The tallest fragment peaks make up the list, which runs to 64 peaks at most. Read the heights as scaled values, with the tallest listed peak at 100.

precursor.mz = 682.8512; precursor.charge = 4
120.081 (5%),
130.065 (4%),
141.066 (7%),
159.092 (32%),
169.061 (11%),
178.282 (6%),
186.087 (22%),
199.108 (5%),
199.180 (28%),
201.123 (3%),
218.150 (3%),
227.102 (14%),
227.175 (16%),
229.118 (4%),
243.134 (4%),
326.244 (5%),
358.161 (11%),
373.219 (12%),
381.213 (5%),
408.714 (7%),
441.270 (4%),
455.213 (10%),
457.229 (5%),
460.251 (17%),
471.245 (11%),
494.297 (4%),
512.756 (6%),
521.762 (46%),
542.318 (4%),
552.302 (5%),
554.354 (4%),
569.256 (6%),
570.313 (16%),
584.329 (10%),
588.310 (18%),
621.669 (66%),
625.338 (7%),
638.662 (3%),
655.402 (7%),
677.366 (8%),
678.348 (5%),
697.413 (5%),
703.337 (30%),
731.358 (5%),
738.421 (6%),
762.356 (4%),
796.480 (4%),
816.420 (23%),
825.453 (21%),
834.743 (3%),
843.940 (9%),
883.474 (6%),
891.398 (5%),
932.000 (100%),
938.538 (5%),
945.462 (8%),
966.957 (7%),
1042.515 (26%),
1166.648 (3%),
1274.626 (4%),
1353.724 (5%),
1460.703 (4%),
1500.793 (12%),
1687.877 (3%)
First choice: LILEDLVEANKDFWPELDQSPTR - 0.99
Error: +0.0 ppm | Share of listed intensity explained: 56% | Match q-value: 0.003 | Protein match: Maltose-6'-phosphate glucosidase (glvA, P54716) | Position in protein: 425-447 | Taxon: Bacillus subtilis | Precursor neutral mass: 2727.376 Da | Order not shown by the fragments: L3-D5, E8-D12, P21-R23
Labelled peaks:
120.081 F immonium
159.092 W immonium
186.087 int. AN
199.108 int. PT
199.180 a2
201.123 int. DL-28
227.102 int. PE
227.175 b2
229.118 int. DL
243.134 int. LE
358.161 int. LED
373.219 y3
408.714 y7^2
455.213 int. PELD
457.229 int. EDLV
460.251 y4
471.245 int. ILED
512.756 y9-18^2
521.762 y9^2
584.329 b5
588.310 y5
677.366 b12^2
678.348 prec-18^4
697.413 b6
703.337 y6
796.480 b7
816.420 y7
834.743 y21^3
843.940 b14^2
945.462 y8
966.957 y16^2
1042.515 y9
1353.724 b12
1500.793 b13

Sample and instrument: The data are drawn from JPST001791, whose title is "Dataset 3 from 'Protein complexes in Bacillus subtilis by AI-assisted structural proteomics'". The specimen is from Bacillus subtilis subsp. subtilis str. 168. Experimental condition: strain: 168; material: cells, soluble proteome; treatment: in-cell crosslinking with DSSO; extract: crosslinked peptides enriched by cation exchange and size exclusion chromatography. Protease for the digest: trypsin. Acquisition was done on Orbitrap Fusion Lumos.